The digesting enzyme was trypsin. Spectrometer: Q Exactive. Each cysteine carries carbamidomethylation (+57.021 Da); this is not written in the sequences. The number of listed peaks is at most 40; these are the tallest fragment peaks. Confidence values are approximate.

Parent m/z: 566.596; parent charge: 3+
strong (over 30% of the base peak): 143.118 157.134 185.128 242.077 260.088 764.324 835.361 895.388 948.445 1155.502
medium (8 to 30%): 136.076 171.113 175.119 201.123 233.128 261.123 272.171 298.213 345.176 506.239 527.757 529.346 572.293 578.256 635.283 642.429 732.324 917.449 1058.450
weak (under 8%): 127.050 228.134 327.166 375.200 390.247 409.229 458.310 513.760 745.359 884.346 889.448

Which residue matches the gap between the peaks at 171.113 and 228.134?
That is a gap of 57.021, so it matches glycine (G) (residue mass 57.021).

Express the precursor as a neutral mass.
Mass (neutral) 1696.766 Da, computed as (m/z − 1.00728) × 3.

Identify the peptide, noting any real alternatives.
AVGSDIPYYCYHPR
Reliability: 99%
Not ruled out: none

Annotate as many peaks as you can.
immonium Y = 136.08, a2 = 143.12, b2 = 171.11, y1 = 175.12, b3 = 228.13, int PY-CO = 233.13, int GSD-H2O = 242.08, int GSD = 260.09, int PY = 261.12, y2 = 272.17, y3 = 409.23, y4 = 572.29, y8^2 = 578.26, y5 = 732.32, y6 = 895.39, b9-H2O = 948.45, y7 = 1058.45, y8 = 1155.50
Likely co-fragmented peptide: ALLAEEMAER/2 at m/z 566.79, with b2 = 185.13, b3 = 298.21, y3 = 375.20, y4 = 506.24, y5 = 635.28, y6 = 764.32, y7 = 835.36